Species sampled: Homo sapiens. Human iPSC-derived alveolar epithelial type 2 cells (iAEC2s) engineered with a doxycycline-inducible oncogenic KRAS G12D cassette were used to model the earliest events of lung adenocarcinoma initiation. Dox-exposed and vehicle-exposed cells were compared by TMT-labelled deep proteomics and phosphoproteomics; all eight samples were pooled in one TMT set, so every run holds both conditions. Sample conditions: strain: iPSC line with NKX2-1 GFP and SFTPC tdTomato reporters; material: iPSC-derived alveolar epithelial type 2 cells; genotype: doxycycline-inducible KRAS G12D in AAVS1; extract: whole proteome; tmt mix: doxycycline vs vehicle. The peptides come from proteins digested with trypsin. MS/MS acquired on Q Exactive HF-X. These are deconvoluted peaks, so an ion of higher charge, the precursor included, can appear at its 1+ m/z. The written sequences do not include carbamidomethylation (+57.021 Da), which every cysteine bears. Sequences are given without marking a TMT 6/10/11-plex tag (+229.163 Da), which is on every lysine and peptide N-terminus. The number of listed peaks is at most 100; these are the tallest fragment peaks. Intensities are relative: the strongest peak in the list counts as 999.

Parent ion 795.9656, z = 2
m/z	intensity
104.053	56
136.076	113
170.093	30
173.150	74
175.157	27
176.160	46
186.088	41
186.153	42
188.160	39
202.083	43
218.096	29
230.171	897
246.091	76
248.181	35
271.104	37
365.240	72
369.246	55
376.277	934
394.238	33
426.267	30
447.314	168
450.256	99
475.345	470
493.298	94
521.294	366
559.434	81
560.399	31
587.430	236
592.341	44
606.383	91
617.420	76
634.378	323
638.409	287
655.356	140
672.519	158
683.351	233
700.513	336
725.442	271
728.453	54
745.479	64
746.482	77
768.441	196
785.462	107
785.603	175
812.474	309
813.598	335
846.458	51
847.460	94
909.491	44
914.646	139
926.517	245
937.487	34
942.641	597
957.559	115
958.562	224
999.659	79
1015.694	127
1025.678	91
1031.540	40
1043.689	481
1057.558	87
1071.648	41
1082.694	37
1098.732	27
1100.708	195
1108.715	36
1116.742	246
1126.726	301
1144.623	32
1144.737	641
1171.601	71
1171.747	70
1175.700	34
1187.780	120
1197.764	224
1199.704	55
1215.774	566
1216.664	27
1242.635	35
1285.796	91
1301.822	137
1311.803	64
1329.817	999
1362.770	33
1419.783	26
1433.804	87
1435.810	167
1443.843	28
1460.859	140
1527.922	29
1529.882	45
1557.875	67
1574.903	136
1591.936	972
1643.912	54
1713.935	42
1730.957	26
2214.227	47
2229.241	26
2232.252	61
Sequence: YGALPDQGIAK - 99%
Mods: only the fixed ones
Molecular formula: C67[13C]8H121N15[15N]2O20
Theoretical neutral mass: 1589.9183 Da
Mass error: -1.0 ppm
Intensity explained: 23%
Bond coverage: 8 of 10
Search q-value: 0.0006
Order taken from the database: Y1-G2, P5-D6
Peak assignments: 376.28 = y1, 447.31 = y2, 560.40 = y3, 617.42 = y4, 745.48 = y5, 957.56 = y7, 450.26 = b2, 521.29 = b3, 634.38 = b4, 846.46 = b6, 1031.54 = b8, 1144.62 = b9, 728.45 = y5-17, 365.24 = a1, 493.30 = a3, 606.38 = a4, 136.08 = imm. Y, 230.17 = whole tag